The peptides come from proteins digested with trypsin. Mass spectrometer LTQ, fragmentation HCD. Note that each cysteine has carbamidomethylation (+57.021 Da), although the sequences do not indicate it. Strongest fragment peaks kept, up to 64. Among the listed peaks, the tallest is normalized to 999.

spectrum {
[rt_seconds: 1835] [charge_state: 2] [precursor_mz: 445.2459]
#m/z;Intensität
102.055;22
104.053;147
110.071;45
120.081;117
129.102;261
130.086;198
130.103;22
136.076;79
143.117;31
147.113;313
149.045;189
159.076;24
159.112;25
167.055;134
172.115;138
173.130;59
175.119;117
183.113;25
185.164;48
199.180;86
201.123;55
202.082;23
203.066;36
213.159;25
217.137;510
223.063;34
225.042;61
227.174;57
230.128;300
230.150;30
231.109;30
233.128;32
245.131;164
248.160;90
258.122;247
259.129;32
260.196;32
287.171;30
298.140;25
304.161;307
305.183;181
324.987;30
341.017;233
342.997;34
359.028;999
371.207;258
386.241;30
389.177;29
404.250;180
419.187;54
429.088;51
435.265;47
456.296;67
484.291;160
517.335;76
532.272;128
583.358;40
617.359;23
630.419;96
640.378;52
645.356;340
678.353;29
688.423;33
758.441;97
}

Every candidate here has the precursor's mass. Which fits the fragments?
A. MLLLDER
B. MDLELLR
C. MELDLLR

Candidate A. Count the b and y ions that match: 7 for A, 2 for B and 2 for C.

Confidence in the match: 0.99
Ion assignments:
m/z 102.055: immonium E
m/z 104.053: immonium M
m/z 175.119: y1
m/z 217.137: a2
m/z 245.131: b2
m/z 304.161: y2
m/z 371.207: y6-NH3(2+)
m/z 419.187: y3
m/z 532.272: y4
m/z 645.356: y5
m/z 758.441: y6